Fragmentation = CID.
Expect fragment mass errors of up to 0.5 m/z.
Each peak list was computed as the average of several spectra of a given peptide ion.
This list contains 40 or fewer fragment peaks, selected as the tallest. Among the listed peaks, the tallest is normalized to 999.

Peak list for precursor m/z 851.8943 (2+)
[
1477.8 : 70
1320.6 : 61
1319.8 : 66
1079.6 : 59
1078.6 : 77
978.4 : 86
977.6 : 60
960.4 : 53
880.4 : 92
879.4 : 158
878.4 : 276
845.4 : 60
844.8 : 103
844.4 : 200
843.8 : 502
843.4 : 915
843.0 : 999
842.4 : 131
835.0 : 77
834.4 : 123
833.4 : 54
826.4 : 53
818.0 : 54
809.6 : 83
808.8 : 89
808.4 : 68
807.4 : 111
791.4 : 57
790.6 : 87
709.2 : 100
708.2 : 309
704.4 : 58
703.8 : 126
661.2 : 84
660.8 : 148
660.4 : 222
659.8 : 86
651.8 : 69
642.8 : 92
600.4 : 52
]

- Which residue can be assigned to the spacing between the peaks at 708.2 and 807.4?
  Observed difference: 99.2. Matching residue: valine (V). Residue mass: 99.1.

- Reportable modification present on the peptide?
  Yes. To report: carbamidomethylation on C13.

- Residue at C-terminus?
  The residue is arginine (R).

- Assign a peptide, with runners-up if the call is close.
  QPASPGSTVAVNC(cam)GSDR - 99%

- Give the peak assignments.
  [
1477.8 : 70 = y(15)
1320.6 : 61 = ?
1319.8 : 66 = y(13)
1079.6 : 59 = y(10) isotope
1078.6 : 77 = y(10)
978.4 : 86 = b(11)-NH3
977.6 : 60 = ?
960.4 : 53 = y(9)-NH3
880.4 : 92 = ?
879.4 : 158 = y(8) isotope
878.4 : 276 = y(8)
845.4 : 60 = ?
844.8 : 103 = ?
844.4 : 200 = ?
843.8 : 502 = ?
843.4 : 915 = ?
843.0 : 999 = parent-H2O²⁺
842.4 : 131 = ?
835.0 : 77 = ?
834.4 : 123 = ?
833.4 : 54 = ?
826.4 : 53 = ?
818.0 : 54 = ?
809.6 : 83 = ?
808.8 : 89 = ?
808.4 : 68 = ?
807.4 : 111 = y(7)
791.4 : 57 = ?
790.6 : 87 = ?
709.2 : 100 = y(6) isotope
708.2 : 309 = y(6)
704.4 : 58 = ?
703.8 : 126 = y(14)²⁺
661.2 : 84 = ?
660.8 : 148 = ?
660.4 : 222 = y(13)²⁺
659.8 : 86 = ?
651.8 : 69 = ?
642.8 : 92 = ?
600.4 : 52 = ?
]

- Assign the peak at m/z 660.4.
  The identity of the m/z 660.4 peak is y(13)²⁺: the last 13 residues (PGSTVAVNCGSDR), charge 2+.

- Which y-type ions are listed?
  y6, y7, y8, y10, y13, y14 and y15.

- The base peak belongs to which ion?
  Ion parent-H2O²⁺ is the peak at m/z 843.0: the whole peptide after loss of water.